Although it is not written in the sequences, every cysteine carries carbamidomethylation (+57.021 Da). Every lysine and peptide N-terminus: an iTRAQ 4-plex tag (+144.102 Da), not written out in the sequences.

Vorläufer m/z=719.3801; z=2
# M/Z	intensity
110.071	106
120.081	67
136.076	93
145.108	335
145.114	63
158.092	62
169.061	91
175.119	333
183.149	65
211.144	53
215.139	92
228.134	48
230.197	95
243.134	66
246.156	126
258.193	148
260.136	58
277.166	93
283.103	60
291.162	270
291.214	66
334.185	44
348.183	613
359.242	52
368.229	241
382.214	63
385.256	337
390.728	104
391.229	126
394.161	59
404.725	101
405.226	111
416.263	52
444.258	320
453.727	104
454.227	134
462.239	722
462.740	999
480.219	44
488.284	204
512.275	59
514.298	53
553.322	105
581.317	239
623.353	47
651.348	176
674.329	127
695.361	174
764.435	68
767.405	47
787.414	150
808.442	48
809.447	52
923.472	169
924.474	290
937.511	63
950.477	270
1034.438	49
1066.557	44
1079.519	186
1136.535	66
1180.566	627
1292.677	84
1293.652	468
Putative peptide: ITEYLCEPLR
Probability: 99%
Explained intensity: 35%; Bonds covered: 8 of 9; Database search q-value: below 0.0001; Measured neutral mass: 1436.746 Da
Explained peaks: 136.076 -> Imm-Y, 145.108 -> whole tag, 158.092 -> y1-NH3, 175.119 -> y1, 230.197 -> a1, 258.193 -> b1, 359.242 -> b2, 368.229 -> y3-NH3, 385.256 -> y3, 394.161 -> internal TEY, 488.284 -> b3, 514.298 -> y4, 623.353 -> a4, 651.348 -> b4, 674.329 -> y5, 764.435 -> b5, 787.414 -> y6, 950.477 -> y7, 1079.519 -> y8, 1180.566 -> y9

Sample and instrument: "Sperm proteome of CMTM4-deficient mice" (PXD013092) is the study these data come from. Sampled organism(s): Mus musculus. Proteins were digested with trypsin. The data come from Q Exactive.